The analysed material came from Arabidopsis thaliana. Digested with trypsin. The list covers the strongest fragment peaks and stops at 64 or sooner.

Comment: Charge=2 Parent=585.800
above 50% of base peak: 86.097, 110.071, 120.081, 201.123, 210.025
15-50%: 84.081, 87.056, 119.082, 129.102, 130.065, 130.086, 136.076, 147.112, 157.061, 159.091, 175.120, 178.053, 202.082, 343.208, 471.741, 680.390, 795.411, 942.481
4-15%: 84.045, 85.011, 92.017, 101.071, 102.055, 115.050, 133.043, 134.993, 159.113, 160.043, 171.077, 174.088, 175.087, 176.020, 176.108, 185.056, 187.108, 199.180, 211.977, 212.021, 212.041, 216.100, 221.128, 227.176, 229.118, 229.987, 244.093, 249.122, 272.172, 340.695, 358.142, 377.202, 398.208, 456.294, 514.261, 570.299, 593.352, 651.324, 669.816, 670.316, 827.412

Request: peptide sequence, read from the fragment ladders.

The precursor, m/z 585.800 with charge state 2+, has neutral mass 1169.585 Da.

y series, reading in from the C-terminus, initial value water plus a proton (19.018):
y1 175.120: +156.102 = R
y2 272.172: +97.052 = P
y3 343.208: +71.036 = A
y4 456.294: +113.086 = L/I
y5 593.352: +137.058 = H
y6 680.390: +87.038 = S
y7 795.411: +115.021 = D
y8 942.481: +147.070 = F
Remainder from the last y ion to MH+: 228.11 = tentatively D + L/I, or E + V, or M + P, order unknown

These steps get as far as [gap 228.11]FDSHLAPR, leaving the gaps open. Read L as L or I.

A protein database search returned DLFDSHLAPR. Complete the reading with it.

- DL: calculated 228.111, observed 228.11
Its calculated mass is 1169.583 Da, and the precursor gives 1169.585.

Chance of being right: 99%
Peak assignments: 175.120 y1, 272.172 y2, 343.208 y3, 456.294 y4, 593.352 y5, 680.390 y6, 340.695 y6++, 795.411 y7, 398.208 y7++, 942.481 y8, 471.741 y8++, 229.118 b2, 201.123 a2, 86.097 immonium L/I, 110.071 immonium H, 120.081 immonium F